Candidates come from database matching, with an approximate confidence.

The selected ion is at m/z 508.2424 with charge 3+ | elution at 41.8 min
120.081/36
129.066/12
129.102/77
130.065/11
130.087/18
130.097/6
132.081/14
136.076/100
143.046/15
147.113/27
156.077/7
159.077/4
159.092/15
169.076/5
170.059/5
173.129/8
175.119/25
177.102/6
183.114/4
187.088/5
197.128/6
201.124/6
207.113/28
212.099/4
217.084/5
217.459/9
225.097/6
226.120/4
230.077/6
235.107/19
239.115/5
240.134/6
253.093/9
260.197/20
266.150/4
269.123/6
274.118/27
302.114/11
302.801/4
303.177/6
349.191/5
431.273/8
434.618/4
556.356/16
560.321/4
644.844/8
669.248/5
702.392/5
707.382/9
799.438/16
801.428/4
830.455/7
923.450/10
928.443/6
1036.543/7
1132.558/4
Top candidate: GADNELSEFEKQR (prob. 99%)
Mods: none; Chemical formula: C63H99N19O25; Precursor error: -0.4 ppm; Explained intensity: 17%; Cleavages seen: 8 of 12; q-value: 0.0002; Stretches of unproven order: G1-A2, D3-E5, S7-E8
Peak identities: 120.081: imm(F); 175.119: y1; 129.066: b2; 923.450: y7; 707.382: y5; 431.273: y3; 1036.543: y8; 303.177: y2; 560.321: y4

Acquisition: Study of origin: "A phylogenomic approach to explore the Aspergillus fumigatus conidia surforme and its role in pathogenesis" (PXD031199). The sample: material: conidial surface peptides (trypsin shaving); medium: potato dextrose agar. Digestion of the proteins employed trypsin. Acquired on Q Exactive HF.